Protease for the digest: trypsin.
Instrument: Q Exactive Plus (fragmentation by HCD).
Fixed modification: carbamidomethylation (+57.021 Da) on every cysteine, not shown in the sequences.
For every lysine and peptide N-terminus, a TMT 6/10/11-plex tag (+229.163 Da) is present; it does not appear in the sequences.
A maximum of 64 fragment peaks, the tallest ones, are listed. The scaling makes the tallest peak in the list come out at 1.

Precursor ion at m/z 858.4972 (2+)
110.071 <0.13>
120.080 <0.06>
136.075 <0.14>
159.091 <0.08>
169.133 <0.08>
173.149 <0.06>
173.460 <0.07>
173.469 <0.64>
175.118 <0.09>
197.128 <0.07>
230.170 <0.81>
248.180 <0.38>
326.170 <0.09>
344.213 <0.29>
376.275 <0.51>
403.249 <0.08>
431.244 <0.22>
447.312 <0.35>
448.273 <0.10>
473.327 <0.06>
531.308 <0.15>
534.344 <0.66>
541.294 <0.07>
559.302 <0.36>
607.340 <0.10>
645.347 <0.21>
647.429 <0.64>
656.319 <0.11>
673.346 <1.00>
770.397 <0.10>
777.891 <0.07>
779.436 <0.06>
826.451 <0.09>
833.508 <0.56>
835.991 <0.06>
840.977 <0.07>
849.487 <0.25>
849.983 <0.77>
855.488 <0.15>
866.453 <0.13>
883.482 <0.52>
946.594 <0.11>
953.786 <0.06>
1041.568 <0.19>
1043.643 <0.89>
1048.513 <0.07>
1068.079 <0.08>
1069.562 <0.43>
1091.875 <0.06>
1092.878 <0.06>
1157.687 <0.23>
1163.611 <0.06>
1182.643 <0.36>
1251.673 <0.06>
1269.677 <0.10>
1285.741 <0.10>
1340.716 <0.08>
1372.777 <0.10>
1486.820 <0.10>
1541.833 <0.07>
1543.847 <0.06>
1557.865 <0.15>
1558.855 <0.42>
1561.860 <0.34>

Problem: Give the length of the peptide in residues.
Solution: Residue count: 11.

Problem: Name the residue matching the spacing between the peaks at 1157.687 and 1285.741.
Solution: That is a gap of 128.054, so it matches glutamine (Q) (residue mass 128.059).

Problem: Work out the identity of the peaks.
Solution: 376.275: y1 +K | 447.312: y2 +A | 534.344: y3 +S | 647.429: y4 +L | 833.508: y5 +W | 946.594: y6 +L | 1043.643: y7 +P | 1157.687: y8 +N | 1285.741: y9 +Q | 1372.777: y10 +S | 344.213: b1 +N | 431.244: b2 +S | 559.302: b3 +Q | 673.346: b4 +N | 770.397: b5 +P | 883.482: b6 +L | 1069.562: b7 +W | 1182.643: b8 +L | 1269.677: b9 +S | 1340.716: b10 +A | 541.294: b3-H2O | 656.319: b4-NH3 | 866.453: b6-NH3 | 1251.673: b9-H2O | 403.249: a2 | 531.308: a3 | 645.347: a4 | 855.488: a6 | 1041.568: a7 | 849.487: precursor-H2O 2+ | 849.983: precursor-NH3 2+ | 159.091: W immonium | 230.170: cleaved tag

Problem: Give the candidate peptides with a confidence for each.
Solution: NSQNPLWLSAK 99%

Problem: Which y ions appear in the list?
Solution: y1, y2, y3, y4, y5, y6, y7, y8, y9 and y10.